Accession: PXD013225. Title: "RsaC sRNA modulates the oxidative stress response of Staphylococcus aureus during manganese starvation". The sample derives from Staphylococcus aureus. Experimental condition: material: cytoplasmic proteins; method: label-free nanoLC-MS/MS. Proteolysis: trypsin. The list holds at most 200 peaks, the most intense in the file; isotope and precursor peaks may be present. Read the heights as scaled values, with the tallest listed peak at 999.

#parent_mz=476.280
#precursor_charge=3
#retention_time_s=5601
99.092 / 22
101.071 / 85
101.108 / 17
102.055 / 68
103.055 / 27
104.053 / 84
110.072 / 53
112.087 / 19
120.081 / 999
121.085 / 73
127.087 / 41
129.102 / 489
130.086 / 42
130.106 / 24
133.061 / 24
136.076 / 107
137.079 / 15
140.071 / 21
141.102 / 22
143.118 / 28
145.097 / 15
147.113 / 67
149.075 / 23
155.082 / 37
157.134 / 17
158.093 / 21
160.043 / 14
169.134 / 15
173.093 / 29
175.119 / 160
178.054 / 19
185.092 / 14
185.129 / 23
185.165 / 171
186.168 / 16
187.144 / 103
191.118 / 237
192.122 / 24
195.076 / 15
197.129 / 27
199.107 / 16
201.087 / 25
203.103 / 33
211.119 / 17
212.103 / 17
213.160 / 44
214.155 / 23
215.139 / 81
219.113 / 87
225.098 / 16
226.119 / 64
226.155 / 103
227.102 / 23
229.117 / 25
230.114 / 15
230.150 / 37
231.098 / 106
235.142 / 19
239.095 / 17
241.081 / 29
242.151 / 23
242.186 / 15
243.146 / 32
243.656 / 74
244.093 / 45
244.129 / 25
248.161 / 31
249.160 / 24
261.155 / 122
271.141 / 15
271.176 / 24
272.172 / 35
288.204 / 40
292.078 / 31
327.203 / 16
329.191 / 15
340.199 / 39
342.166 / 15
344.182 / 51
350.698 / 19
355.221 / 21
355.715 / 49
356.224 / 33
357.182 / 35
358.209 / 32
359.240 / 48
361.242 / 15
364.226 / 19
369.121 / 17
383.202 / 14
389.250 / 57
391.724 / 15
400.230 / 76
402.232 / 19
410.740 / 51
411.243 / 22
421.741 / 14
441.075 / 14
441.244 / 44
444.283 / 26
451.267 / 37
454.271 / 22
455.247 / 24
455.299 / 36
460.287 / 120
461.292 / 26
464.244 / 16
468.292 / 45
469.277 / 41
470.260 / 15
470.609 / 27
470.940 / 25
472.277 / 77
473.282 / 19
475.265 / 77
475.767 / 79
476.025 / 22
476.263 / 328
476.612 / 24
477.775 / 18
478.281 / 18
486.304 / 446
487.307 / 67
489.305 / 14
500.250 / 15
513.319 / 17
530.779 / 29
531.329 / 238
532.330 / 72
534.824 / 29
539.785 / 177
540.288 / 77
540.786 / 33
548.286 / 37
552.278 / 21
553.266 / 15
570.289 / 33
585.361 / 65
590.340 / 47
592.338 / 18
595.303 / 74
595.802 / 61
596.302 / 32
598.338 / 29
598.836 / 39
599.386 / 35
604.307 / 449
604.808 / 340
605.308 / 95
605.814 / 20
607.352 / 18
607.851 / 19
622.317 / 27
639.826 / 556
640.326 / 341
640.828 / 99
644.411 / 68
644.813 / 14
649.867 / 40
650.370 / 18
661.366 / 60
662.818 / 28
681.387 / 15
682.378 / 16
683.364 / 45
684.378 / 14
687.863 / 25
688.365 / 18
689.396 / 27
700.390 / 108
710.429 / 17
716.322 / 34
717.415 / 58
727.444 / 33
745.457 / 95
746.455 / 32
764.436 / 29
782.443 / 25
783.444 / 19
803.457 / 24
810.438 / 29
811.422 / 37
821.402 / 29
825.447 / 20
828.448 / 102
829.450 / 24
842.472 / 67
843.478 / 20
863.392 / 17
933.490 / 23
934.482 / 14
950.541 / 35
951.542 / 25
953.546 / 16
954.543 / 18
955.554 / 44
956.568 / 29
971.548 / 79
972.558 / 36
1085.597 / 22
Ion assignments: 147.113 (y1 +K), 261.155 (y2 +N), 389.250 (y3 +K), 486.304 (y4 +P), 243.656 (y4²⁺), 599.386 (y5 +L), 727.444 (y6 +Q), 364.226 (y6²⁺), 842.472 (y7 +D), 421.741 (y7²⁺), 955.554 (y8 +L), 534.824 (y9²⁺ +I), 649.867 (y11²⁺ +TE), 230.150 (b2 +KT), 472.277 (b4 +EI), 585.361 (b5 +L), 700.390 (b6 +D), 350.698 (b6²⁺), 828.448 (b7 +Q), 129.102 (y1-H2O), 130.086 (y1-NH3), 243.146 (y2-H2O), 244.129 (y2-NH3), 468.292 (y4-H2O), 469.277 (y4-NH3), 235.142 (y4-NH3²⁺), 355.715 (y6-NH3²⁺), 825.447 (y7-NH3), 590.340 (y10-H2O²⁺), 342.166 (b3-NH3), 454.271 (b4-H2O), 455.247 (b4-NH3), 682.378 (b6-H2O), 683.364 (b6-NH3), 810.438 (b7-H2O), 811.422 (b7-NH3), 101.108 (a1), 444.283 (a4), 470.609 (p-NH3³⁺), 340.199 (internal-PKN), 344.182 (internal-TEI), 470.260 (internal-ILDQ), 101.071 (imm(Q)), 102.055 (imm(E)), 130.106 (y1-H2O iso1), 470.940 (p-NH3³⁺ iso1), 473.282 (b4 iso1), 487.307 (y4 iso1), 650.370 (y11²⁺ iso1), 829.450 (b7 iso1), 843.478 (y7 iso1)
Suggested sequence: KTEILDQLPKNK (confidence 99%)
PTMs: none
Explained intensity: 25%
Species: Staphylococcus aureus
Neutral mass: 1425.818 Da
Order not shown by the fragments: none